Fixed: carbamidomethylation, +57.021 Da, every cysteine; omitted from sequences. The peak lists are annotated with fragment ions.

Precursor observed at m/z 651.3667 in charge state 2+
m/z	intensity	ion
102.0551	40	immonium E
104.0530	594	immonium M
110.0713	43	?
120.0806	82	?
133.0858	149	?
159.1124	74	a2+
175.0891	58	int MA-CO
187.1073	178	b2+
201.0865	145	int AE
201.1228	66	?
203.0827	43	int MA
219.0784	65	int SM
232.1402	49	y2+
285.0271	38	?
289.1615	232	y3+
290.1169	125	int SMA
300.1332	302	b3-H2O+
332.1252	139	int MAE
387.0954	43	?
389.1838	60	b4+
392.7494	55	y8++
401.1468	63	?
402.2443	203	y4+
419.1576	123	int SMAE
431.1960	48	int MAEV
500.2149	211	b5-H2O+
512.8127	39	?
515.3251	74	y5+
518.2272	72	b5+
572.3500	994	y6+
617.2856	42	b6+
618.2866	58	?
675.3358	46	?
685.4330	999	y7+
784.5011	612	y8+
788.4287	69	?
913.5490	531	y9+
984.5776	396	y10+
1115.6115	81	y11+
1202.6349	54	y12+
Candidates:
- VSMAEVIGLLGGR (prob. 99%)
Error: +1.2 ppm
Intensity explained: 90%
Bond coverage: 11 of 12
Species: Homo sapiens
Precursor neutral mass: 1300.719 Da

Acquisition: The sample material stems from Homo sapiens. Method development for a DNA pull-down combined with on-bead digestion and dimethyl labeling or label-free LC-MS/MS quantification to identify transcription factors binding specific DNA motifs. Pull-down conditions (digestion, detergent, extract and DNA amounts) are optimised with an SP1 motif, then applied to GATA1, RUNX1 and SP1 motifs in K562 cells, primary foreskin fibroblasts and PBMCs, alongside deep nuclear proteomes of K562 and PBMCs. Sample conditions: strain: K562; treatment: none (nuclear proteome); extract: nuclear extract, FASP digest; method: label-free, SAX fractionation; fraction: SAX pH 5. Fragmentation mode: HCD.